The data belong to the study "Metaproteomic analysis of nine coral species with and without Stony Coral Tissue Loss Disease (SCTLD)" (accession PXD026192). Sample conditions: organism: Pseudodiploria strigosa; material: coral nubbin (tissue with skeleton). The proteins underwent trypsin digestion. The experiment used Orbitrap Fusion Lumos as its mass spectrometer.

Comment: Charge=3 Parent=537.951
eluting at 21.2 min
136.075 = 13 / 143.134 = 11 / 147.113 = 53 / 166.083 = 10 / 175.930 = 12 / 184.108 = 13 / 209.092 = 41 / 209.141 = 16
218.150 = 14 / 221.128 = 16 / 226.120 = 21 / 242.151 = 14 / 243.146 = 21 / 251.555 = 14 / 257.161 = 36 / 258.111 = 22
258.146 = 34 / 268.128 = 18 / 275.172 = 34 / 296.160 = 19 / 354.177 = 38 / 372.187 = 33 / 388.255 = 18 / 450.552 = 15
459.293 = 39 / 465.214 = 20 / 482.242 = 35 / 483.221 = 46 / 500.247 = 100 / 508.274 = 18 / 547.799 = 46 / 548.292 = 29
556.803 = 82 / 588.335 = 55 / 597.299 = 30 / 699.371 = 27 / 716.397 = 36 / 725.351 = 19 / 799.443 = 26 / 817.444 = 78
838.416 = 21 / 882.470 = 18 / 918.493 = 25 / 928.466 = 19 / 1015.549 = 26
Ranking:
* NKEQPPTTQEAIQK, 0.99
Modifications: none | Bonds covered: 12 of 13 | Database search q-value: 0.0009 | Residues the ladder does not order: N1-K2
Peaks accounted for:
136.075 = 13 <none> / 143.134 = 11 <none> / 147.113 = 53 <y1> / 166.083 = 10 <none> / 175.930 = 12 <none> / 184.108 = 13 <none> / 209.092 = 41 <none> / 209.141 = 16 <none>
218.150 = 14 <none> / 221.128 = 16 <none> / 226.120 = 21 <b2-NH3> / 242.151 = 14 <internal IQ> / 243.146 = 21 <b2> / 251.555 = 14 <none> / 257.161 = 36 <y2-H2O> / 258.111 = 22 <internal EQ>
258.146 = 34 <y2-NH3> / 268.128 = 18 <none> / 275.172 = 34 <y2> / 296.160 = 19 <internal PPT> / 354.177 = 38 <b3-H2O> / 372.187 = 33 <b3> / 388.255 = 18 <y3> / 450.552 = 15 <none>
459.293 = 39 <y4> / 465.214 = 20 <none> / 482.242 = 35 <b4-H2O> / 483.221 = 46 <b4-NH3> / 500.247 = 100 <b4> / 508.274 = 18 <y9++> / 547.799 = 46 <y10-H2O++> / 548.292 = 29 <y10-NH3++>
556.803 = 82 <y10++> / 588.335 = 55 <y5> / 597.299 = 30 <b5> / 699.371 = 27 <y6-NH3> / 716.397 = 36 <y6> / 725.351 = 19 <none> / 799.443 = 26 <none> / 817.444 = 78 <y7>
838.416 = 21 <none> / 882.470 = 18 <none> / 918.493 = 25 <y8> / 928.466 = 19 <none> / 1015.549 = 26 <y9>